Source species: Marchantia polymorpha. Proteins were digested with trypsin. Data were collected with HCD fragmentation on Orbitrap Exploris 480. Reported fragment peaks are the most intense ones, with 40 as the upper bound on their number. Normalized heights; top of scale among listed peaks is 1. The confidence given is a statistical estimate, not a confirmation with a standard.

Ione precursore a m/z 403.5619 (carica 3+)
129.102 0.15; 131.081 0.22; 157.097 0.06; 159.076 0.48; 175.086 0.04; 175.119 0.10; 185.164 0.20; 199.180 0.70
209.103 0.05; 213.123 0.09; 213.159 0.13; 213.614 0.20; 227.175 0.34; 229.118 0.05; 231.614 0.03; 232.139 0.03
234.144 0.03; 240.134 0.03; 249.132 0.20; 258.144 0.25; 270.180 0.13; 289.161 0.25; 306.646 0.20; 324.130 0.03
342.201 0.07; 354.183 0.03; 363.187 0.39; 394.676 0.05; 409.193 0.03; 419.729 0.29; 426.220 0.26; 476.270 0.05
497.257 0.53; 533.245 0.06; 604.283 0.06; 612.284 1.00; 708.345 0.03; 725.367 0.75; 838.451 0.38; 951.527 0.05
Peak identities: 175.12 -> y1 +R; 232.14 -> y2 +G; 289.16 -> y3 +G; 426.22 -> y4 +H; 213.61 -> y4^2+; 497.26 -> y5 +A; 249.13 -> y5^2+; 612.28 -> y6 +D; 306.65 -> y6^2+; 725.37 -> y7 +I; 363.19 -> y7^2+; 838.45 -> y8 +L; 419.73 -> y8^2+; 951.53 -> y9 +I; 476.27 -> y9^2+; 159.08 -> b2 +TG; 258.14 -> b3 +V; 409.19 -> y4-17; 708.35 -> y7-17; 354.18 -> y7-18^2+; 240.13 -> b3-18; 131.08 -> a2; 129.10 -> internal-GV-28; 157.10 -> internal-GV; 185.16 -> internal-VI-28; 199.18 -> internal-IL-28; 209.10 -> internal-AH; 213.16 -> internal-VI; 227.18 -> internal-IL; 229.12 -> internal-ID; 270.18 -> internal-GVI; 324.13 -> internal-DAH; 342.20 -> internal-LID
Top candidate: TGVILIDAHGGR (firm)
Chemical formula: C52H89N17O16 | Calculated mass: 1207.6673 Da | Precursor error: -2.8 ppm | Matched intensity: 96% | Bond coverage: 10 of 11 | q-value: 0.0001 | Order taken from the database: T1-G2